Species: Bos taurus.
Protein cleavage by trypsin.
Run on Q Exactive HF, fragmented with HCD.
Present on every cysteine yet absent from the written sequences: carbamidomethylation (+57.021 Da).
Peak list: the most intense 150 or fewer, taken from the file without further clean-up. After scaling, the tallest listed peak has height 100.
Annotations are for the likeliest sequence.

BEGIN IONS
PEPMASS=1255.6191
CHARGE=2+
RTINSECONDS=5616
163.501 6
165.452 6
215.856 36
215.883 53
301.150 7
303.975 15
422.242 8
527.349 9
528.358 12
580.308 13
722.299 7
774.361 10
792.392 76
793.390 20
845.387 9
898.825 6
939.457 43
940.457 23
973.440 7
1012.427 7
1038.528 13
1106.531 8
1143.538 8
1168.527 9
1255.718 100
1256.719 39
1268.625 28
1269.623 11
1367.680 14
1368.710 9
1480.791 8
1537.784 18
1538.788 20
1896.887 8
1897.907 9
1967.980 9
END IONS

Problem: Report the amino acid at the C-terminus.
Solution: Residue: lysine (K).

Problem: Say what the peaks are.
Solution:
ion	m/z
y3 +FQK	422.242
y5 +GT	580.308
y7 +PD	792.392
y8 +F	939.457
y9 +V	1038.528
y11 +TE	1268.625
y12 +V	1367.680
y13 +L	1480.791
y14 +G	1537.784
y17 +CAQ	1896.887
y18 +A	1967.980
b7	774.361
b8 +A	845.387
b9 +Q	973.440
b11 +GL	1143.538
int. TAQ	301.150
y7+i	793.390
y8+i	940.457
y11+i	1269.623
y14+i	1538.788

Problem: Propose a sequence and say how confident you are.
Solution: LTAQEACAQGLVTEVFPDGTFQK
Certainty: confident, 99%

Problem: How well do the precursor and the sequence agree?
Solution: Error in ppm: +3.1 (calculated m/z 1255.6152).

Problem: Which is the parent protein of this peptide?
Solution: Enoyl-CoA delta isomerase 2 (ECI2, A0AAA9TZC7), residues 305 to 327.